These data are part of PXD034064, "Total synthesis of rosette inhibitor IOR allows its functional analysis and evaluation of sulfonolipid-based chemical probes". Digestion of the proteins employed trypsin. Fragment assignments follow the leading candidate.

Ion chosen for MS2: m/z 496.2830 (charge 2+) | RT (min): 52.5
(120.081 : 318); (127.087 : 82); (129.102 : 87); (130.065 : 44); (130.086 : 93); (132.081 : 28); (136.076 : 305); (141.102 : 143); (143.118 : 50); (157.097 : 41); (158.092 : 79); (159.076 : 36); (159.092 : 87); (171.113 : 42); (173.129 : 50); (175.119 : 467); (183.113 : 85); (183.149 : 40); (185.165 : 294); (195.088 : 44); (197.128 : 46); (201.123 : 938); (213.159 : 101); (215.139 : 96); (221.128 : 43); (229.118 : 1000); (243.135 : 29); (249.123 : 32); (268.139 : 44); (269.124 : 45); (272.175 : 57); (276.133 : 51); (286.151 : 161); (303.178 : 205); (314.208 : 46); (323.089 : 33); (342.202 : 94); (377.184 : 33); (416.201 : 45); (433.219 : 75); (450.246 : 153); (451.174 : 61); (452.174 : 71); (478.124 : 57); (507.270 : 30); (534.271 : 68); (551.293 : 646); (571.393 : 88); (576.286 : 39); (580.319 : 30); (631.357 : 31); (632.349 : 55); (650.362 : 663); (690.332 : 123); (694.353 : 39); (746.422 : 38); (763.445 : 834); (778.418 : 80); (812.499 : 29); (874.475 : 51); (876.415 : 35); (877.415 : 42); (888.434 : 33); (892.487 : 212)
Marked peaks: 175.119 (y1 +R); 303.178 (y2 +Q); 450.246 (y3 +F); 551.293 (y4 +T); 650.362 (y5 +V); 763.445 (y6 +I); 892.487 (y7 +E); 229.118 (b2 +VE); 342.202 (b3 +I); 158.092 (y1-NH3); 286.151 (y2-NH3); 433.219 (y3-NH3); 534.271 (y4-NH3); 632.349 (y5-H2O); 746.422 (y6-NH3); 874.475 (y7-H2O); 201.123 (a2); 314.208 (a3); 185.165 (int IV-CO); 213.159 (int IV); 215.139 (int EI-CO); 221.128 (int TF-CO); 243.135 (int EI); 249.123 (int TF); 276.133 (int FQ); 377.184 (int TFQ); 120.081 (immonium F)
Proposed peptide: VEIVTFQR
Confidence in the match: very high, 99%
Elemental formula: C45H74N12O13
Monoisotopic mass: 990.5498 Da
Error: +1.6 ppm
Species: Salpingoeca rosetta